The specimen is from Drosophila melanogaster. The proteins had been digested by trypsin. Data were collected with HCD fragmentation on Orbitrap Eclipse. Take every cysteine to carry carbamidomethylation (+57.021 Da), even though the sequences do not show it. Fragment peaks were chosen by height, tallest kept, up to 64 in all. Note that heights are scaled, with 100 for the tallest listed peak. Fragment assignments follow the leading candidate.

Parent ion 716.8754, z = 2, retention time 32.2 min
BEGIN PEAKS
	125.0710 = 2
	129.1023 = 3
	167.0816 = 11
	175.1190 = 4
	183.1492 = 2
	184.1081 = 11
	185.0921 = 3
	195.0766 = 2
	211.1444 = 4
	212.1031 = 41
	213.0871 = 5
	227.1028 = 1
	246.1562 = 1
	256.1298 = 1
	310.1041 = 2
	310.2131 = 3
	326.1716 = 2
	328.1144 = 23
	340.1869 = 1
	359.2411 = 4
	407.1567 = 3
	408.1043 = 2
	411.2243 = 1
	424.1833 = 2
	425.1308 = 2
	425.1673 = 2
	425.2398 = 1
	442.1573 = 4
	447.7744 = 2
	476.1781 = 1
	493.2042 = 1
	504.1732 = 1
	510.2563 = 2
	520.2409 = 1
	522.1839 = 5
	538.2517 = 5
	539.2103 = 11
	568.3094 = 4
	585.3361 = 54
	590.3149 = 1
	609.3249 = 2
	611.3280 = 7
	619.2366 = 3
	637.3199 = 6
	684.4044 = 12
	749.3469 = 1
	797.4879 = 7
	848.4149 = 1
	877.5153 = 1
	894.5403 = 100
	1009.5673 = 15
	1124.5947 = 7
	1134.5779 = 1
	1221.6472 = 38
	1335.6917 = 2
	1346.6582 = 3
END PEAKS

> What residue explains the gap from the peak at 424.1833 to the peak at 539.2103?
A difference of 115.0270 is observed; it matches aspartate (D), residue mass 115.0269.

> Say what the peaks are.
175.1190 is y1 +R, 246.1562 is y2 +A, 359.2411 is y3 +I, 585.3361 is y5 +PE, 684.4044 is y6 +V, 797.4879 is y7 +L, 894.5403 is y8 +P, 447.7744 is y8^2, 1009.5673 is y9 +D, 1124.5947 is y10 +D, 1221.6472 is y11 +P, 611.3280 is y11^2, 1335.6917 is y12 +N, 212.1031 is b2 +PN, 424.1833 is b4 +PD, 539.2103 is b5 +D, 749.3469 is b7 +PL, 848.4149 is b8 +V, 568.3094 is y5-NH3, 877.5153 is y8-NH3, 195.0766 is b2-NH3, 407.1567 is b4-NH3, 522.1839 is b5-NH3, 619.2366 is b6-NH3, 184.1081 is a2, 183.1492 is PL-CO internal, 185.0921 is PD-CO internal, 211.1444 is PL internal, 213.0871 is PD internal, 227.1028 is PE internal, 310.2131 is PLV internal, 326.1716 is DPL internal, 328.1144 is PDD internal, 340.1869 is PEI internal, 411.2243 is PEIA internal, 425.1673 is PDDP internal, 425.2398 is DPLV internal, 442.1573 is NPDD internal, 538.2517 is PDDPL internal, 637.3199 is PDDPLV internal

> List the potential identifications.
PNPDDPLVPEIAR
Confidence in the match: 0.99

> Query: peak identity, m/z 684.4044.
Assignment for m/z 684.4044: y6, i.e. the last 6 residues (VPEIAR), charge 1+.

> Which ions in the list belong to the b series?
b2, b4, b5, b7 and b8.

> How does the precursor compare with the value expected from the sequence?
With a calculated m/z of 716.8752, the error comes to +0.3 ppm.

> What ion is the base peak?
The ion at m/z 894.5403 is y8, corresponding to the last 8 residues (PLVPEIAR), charge 1+.